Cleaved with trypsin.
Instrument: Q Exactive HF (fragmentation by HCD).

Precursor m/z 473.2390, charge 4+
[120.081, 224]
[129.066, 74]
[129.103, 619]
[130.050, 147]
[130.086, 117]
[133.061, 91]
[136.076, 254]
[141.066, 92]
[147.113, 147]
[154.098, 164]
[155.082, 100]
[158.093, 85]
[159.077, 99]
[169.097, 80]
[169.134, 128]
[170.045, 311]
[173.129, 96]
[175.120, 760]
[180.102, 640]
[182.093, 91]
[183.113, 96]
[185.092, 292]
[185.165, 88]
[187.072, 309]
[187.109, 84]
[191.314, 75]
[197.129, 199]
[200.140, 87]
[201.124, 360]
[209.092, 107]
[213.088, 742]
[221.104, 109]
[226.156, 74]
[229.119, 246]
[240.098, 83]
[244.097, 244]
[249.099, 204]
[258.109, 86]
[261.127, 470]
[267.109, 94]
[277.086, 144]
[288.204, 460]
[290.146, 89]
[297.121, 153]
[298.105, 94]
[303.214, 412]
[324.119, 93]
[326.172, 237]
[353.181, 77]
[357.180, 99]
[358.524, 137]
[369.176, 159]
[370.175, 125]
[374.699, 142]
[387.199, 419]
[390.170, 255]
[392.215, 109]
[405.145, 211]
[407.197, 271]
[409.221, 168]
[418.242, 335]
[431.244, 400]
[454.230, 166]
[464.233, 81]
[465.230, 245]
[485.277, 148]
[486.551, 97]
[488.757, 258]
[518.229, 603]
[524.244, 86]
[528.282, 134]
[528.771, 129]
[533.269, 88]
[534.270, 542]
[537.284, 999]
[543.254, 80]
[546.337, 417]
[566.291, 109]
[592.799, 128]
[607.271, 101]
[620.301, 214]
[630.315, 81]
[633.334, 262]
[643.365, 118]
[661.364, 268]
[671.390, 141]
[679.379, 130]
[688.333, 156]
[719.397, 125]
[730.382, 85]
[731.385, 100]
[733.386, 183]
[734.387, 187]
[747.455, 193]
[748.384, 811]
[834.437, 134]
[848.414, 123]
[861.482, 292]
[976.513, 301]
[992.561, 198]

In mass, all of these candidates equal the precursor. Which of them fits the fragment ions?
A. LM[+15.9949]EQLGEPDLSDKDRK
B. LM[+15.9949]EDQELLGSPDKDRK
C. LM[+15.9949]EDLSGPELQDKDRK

A
Matched b and y ions: 18 for A, 7 for B and 7 for C.

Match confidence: 99%
Peak annotations:
129.103 → y1-H2O
130.086 → y1-NH3
147.113 → y1
197.129 → b2-CH4SO
261.127 → b2
303.214 → y2
326.172 → y8+++
358.524 → y9+++
374.699 → y6++
390.170 → b3
405.145 → int M[+15.9949]EQ
418.242 → y3
431.244 → y7++
454.230 → b4-CH4SO
488.757 → y8++
518.229 → b4
528.282 → y9-H2O++
528.771 → y9-NH3++
537.284 → y9++
546.337 → y4
592.799 → y10-H2O++
630.315 → y11++
661.364 → y5
688.333 → b6
730.382 → y6-H2O
861.482 → y7
976.513 → y8